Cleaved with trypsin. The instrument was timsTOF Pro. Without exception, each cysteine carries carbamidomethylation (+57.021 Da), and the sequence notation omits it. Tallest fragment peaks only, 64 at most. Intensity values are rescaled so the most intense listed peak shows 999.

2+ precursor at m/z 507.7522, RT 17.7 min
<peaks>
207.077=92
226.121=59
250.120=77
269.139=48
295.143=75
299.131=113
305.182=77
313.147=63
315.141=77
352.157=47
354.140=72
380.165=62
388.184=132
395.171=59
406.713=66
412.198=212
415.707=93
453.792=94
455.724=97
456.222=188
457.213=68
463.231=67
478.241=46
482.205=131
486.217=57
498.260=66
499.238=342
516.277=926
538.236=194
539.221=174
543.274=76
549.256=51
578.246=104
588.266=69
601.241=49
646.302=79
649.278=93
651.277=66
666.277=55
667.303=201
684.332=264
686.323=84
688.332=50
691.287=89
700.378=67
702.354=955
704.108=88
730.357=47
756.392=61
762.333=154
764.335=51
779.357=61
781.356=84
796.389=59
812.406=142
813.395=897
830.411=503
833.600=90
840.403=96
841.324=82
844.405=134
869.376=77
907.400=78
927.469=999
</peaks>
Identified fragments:
  305.182 y3
  516.277 y5
  702.354 y6
  830.411 y7
  415.707 y7(2+)
  927.469 y8
  313.147 b3
  499.238 b4
  498.260 y5-H2O
  812.406 y7-H2O
  813.395 y7-NH3
  406.713 y7-H2O(2+)
  455.724 y8-NH3(2+)
  295.143 b3-H2O
  482.205 b4-NH3
  779.357 b7-H2O
  412.198 int PQW
Potential peptides:
1. SPQWPNSAK (confidence 99%)
Modifications: none
Chemical formula: C45H67N13O14
Intensity explained: 57%
Backbone bonds with an ion: 5 of 8
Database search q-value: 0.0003
Measured neutral mass: 1013.490 Da
Order not shown by the fragments: P5-N6, S7-K9